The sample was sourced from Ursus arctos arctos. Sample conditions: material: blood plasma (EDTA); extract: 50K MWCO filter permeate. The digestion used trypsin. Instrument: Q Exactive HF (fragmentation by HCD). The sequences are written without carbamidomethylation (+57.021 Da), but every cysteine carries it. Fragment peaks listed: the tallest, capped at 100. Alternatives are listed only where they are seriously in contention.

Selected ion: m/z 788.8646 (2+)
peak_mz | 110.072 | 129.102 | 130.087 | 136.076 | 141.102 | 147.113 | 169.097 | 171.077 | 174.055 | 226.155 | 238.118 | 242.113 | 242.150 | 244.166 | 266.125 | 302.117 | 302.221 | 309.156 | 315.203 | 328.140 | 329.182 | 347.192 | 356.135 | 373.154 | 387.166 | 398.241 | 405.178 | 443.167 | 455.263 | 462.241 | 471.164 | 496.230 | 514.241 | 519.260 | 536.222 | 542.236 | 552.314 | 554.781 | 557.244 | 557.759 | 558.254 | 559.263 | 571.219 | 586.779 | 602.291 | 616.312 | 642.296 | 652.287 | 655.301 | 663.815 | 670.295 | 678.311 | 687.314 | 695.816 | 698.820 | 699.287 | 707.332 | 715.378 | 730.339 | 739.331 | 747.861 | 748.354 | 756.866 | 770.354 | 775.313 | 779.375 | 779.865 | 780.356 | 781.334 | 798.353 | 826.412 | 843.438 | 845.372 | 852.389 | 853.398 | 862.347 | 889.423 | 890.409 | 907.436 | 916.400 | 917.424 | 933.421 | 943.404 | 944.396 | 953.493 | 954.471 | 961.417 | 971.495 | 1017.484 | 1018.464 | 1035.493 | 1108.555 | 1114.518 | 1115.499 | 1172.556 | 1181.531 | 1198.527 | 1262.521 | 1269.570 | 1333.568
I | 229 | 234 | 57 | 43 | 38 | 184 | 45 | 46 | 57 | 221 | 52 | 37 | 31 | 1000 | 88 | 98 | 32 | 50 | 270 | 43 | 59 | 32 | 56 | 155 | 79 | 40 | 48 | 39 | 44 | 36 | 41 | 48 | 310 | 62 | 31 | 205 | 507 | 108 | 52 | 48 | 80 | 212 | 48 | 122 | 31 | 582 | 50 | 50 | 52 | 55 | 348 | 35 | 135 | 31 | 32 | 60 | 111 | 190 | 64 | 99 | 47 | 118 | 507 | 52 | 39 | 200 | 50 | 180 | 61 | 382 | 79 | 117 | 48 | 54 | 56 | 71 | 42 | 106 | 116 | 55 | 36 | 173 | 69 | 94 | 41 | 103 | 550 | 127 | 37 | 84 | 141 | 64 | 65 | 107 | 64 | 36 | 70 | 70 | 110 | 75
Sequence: VSW[Dioxidation]HQQYPGM[Oxidation]APK (confidence 0.90)
Elemental formula: C70H101N19O21S
Theoretical neutral mass: 1575.7140 Da
Precursor error: +0.4 ppm
Backbone bonds with an ion: 12 of 12
Annotation: 147.113 y1; 244.166 y2; 315.203 y3; 462.241 y4; 519.260 y5; 616.312 y6; 779.375 y7; 907.436 y8; 1035.493 y9; 1172.556 y10; 586.779 y10++; 695.816 y11++; 739.331 y12++; 405.178 b3; 542.236 b4; 670.295 b5; 798.353 b6; 961.417 b7; 1115.499 b9; 558.254 b9++; 1262.521 b10; 1333.568 b11; 129.102 y1-H2O; 130.087 y1-NH3; 226.155 y2-H2O; 398.241 y4-CH4SO; 455.263 y5-CH4SO; 552.314 y6-CH4SO; 715.378 y7-CH4SO; 843.438 y8-CH4SO; 890.409 y8-NH3; 971.495 y9-CH4SO; 1018.464 y9-NH3; 1108.555 y10-CH4SO; 554.781 y10-CH4SO++; 663.815 y11-CH4SO++; 707.332 y12-CH4SO++; 169.097 b2-H2O; 387.166 b3-H2O; 652.287 b5-H2O; 781.334 b6-NH3; 943.404 b7-H2O; 944.396 b7-NH3; 1198.527 b10-CH4SO; 1269.570 b11-CH4SO; 514.241 a4; 642.296 a5; 770.354 a6; 933.421 a7; 756.866 precursor-CH4SO++; 779.865 precursor-H2O++; 780.356 precursor-NH3++; 266.125 HQ internal; 302.117 PGM[Oxidation] internal; 328.140 W[Dioxidation]H-CO internal; 356.135 W[Dioxidation]H internal; 373.154 PGM[Oxidation]A internal; 443.167 SW[Dioxidation]H internal; 557.244 HQQY internal; 110.072 immonium H; 136.076 immonium Y